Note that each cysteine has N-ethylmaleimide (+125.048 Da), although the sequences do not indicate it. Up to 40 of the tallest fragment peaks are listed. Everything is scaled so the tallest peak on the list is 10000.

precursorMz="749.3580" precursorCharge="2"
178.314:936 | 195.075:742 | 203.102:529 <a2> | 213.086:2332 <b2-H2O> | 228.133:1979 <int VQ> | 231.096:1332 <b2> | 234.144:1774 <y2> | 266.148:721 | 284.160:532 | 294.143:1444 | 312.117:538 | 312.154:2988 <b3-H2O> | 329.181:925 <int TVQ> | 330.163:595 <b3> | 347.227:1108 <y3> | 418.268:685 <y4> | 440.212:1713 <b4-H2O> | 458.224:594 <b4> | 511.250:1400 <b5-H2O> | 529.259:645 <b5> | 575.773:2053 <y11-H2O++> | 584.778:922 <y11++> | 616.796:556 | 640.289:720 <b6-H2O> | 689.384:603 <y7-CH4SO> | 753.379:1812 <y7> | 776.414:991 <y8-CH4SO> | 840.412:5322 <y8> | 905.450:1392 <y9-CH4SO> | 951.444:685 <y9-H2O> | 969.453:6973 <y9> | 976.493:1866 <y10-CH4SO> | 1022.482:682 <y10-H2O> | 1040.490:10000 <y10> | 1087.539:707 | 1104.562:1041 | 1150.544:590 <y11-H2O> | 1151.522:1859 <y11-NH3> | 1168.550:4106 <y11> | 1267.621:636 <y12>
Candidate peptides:
  ETVQAESSM(ox)TALSK (99%)
PTMs: oxidation on M9 | Chemical formula: C60H104N16O26S | Theoretical neutral mass: 1496.7028 Da | Error: -0.9 ppm | Share of listed intensity explained: 89% | Backbone bonds with an ion: 9 of 13 | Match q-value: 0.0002 | Order not shown by the fragments: E1-T2, S8-T10, S13-K14

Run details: Species in the dataset: Yarrowia lipolytica and Rhodotorula toruloides. The sample: strain: IFO0880; material: cells; method: label-free data-dependent acquisition, Orbitrap Fusion Lumos. For digestion, trypsin was used. Precursors were fragmented using HCD.